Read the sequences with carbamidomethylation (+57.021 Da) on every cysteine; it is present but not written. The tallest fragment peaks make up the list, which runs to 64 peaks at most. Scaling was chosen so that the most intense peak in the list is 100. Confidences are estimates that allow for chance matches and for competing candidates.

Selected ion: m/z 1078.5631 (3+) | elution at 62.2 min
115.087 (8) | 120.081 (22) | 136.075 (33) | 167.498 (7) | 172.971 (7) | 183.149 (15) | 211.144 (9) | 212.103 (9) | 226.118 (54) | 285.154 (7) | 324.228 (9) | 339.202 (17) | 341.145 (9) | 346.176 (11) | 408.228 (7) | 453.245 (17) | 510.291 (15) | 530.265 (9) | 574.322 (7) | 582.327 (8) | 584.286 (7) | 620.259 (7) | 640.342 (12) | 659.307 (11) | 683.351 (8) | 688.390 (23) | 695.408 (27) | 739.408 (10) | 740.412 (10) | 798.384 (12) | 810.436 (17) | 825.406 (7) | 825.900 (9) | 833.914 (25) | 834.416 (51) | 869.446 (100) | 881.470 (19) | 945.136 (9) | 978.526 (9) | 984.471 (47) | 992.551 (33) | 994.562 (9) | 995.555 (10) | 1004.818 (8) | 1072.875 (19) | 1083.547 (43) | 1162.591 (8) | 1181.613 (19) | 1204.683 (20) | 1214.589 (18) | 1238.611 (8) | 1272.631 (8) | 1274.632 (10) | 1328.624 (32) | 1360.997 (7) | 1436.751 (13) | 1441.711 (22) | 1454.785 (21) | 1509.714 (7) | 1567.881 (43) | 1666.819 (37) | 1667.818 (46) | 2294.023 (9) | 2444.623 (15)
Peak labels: {"530.265": "y5+", "659.307": "y6+", "869.446": "y8+", "984.471": "y9+", "1083.547": "y10+", "1214.589": "y11+", "1328.624": "y12+", "1441.711": "y13+", "1666.819": "y15+", "833.914": "y15++", "574.322": "b5+", "1454.785": "b13+", "1567.881": "b14+", "825.406": "y15-NH3++", "346.176": "b3-H2O+", "183.149": "int(PI-CO)", "211.144": "int(PI)", "212.103": "int(PN)", "226.118": "int(PQ)", "324.228": "int(PII)", "339.202": "int(IPQ)", "453.245": "int(PQLN)", "510.291": "int(PIIAD)", "582.327": "int(PNKEI)", "584.286": "int(PQLNM)", "683.351": "int(PQLNMV)", "695.408": "int(PNKEII)", "136.075": "immonium Y", "825.900": "y15-NH3++ isotope", "834.416": "y15++ isotope", "1667.818": "y15+ isotope"}
Peptide: VTYPIIADPNKEIIPQLNMVDPIENGPSR (90%)
Mods: none
Mass error: -3.9 ppm
Share of listed intensity explained: 66%
Bonds covered: 11 of 28
Precursor neutral mass: 3232.667 Da
Residues the ladder does not order: V1-I5, I6-I13, P15-Q16, P22-I23, N25-R29

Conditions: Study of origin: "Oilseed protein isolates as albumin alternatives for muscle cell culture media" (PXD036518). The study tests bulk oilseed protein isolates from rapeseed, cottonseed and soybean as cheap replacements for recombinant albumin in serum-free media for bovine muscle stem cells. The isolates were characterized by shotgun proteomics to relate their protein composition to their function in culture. Sample details: organism: Brassica napus; material: rapeseed protein isolate; extract: alkaline extraction, acid precipitation, soluble at pH 7.2, ultrafiltration 3 kDa. Digestion protease: trypsin. Fragmentation by HCD; spectra measured on Orbitrap Exploris 480.